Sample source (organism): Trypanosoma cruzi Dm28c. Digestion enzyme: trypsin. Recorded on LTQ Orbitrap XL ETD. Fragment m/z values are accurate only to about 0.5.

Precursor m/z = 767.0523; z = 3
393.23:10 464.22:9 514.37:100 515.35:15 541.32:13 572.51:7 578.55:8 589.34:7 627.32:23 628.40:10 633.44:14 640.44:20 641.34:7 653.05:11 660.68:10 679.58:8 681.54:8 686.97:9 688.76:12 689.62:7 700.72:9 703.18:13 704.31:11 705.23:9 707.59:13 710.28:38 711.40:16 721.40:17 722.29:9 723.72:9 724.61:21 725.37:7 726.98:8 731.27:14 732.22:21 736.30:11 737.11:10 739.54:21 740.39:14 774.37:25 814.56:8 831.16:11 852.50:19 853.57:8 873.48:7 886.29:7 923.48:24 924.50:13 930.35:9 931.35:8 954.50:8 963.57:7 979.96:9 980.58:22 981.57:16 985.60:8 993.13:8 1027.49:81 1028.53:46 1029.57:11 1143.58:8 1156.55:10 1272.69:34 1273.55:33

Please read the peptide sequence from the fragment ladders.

The precursor appears at m/z 767.0523 with charge 3+; its neutral mass is 2298.135 Da.

y ions, from the C-terminus, starting at water plus a proton (19.018):
y 393.23: +374.21 = a gap of unknown composition
y 464.22: +70.99 = A
y 627.32: +163.10 = Y
y 774.37: +147.05 = F
y 873.48: +99.11 = V
y 930.35: +56.87 = G
y 1027.49: +97.14 = P
y 1156.55: +129.06 = E
Last y ion to MH+: 1142.59 = a gap of unknown composition

From a start of one proton (1.007), the b ions read from the N-terminal end:
b 541.32: +540.31 = a gap of unknown composition
b 640.44: +99.12 = V
b 739.54: +99.10 = V
b 852.50: +112.96 = L/I
b 923.48: +70.98 = A
b 980.58: +57.10 = G
b 1143.58: +163.00 = Y
b 1272.69: +129.11 = E

That gives (540.31 Da)VVLAGYEPGVFYA(374.21 Da); these steps do not settle the rest. Any L could be I.

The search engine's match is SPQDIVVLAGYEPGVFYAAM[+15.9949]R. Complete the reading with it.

Gap 540.31 -> SPQDI (540.254)
Gap 374.21 -> AM[+15.9949]R (374.174)
Total: 2298.135 Da calculated, 2298.135 Da from the precursor.

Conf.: 0.99
Peaks accounted for:
393.23 y3+
464.22 y4+
514.37 y9++
541.32 b5+
572.51 b11++
627.32 y5+
628.40 y5+ 13C
640.44 b6+
641.34 b6+ 13C
660.68 y11++
688.76 y12++
721.40 b7-H2O+
722.29 b7-H2O+ 13C
724.61 y13++
739.54 b7+
774.37 y6+
852.50 b8+
853.57 b8+ 13C
873.48 y7+
923.48 b9+
924.50 b9+ 13C
930.35 y8+
963.57 b10-NH3+
980.58 b10+
981.57 b10+ 13C
1027.49 y9+
1028.53 y9+ 13C
1143.58 b11+
1156.55 y10+
1272.69 b12+
1273.55 b12+ 13C